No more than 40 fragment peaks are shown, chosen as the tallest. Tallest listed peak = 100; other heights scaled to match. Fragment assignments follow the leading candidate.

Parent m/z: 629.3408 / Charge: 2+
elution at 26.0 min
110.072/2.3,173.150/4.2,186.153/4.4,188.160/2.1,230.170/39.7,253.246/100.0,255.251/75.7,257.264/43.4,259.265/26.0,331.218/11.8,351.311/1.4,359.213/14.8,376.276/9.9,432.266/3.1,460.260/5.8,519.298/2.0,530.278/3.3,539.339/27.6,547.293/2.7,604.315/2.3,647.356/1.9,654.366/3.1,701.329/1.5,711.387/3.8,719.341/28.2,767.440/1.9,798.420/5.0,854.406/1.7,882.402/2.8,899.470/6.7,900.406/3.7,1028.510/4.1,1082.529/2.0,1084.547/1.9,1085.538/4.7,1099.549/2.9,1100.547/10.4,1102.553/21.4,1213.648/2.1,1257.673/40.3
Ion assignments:
230.17 → cleaved tag
331.22 → a1
359.21 → b1
376.28 → y1
432.27 → a2
460.26 → b2
519.30 → a3
539.34 → y2
547.29 → b3
604.32 → b4
654.37 → y3
701.33 → b5-18
711.39 → y4
719.34 → b5
798.42 → y5
854.41 → a6
882.40 → b6
899.47 → y6
1257.67 → parent
Match: [TMT6plex]-ETSGDYK[TMT6plex] [0.99]
PTMs: a TMT 6/10/11-plex tag on the N-terminus and a TMT 6/10/11-plex tag on K7 | Molecular formula: C49[13C]8H90N10[15N]2O19 | Mass error: +1.3 ppm | Matched intensity: 40%

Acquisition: Sample origin: Lathyrus oleraceus subsp. oleraceus. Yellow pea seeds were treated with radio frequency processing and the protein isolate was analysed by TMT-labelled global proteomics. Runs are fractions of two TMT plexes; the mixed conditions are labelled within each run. Protein isolate from pea seeds, TMT labelling, fractionation into 8 fractions per plex, LC-MS/MS on Q Exactive. Recorded for this sample: material: seed protein isolate. Proteins were digested with trypsin. Acquisition was done on Q Exactive.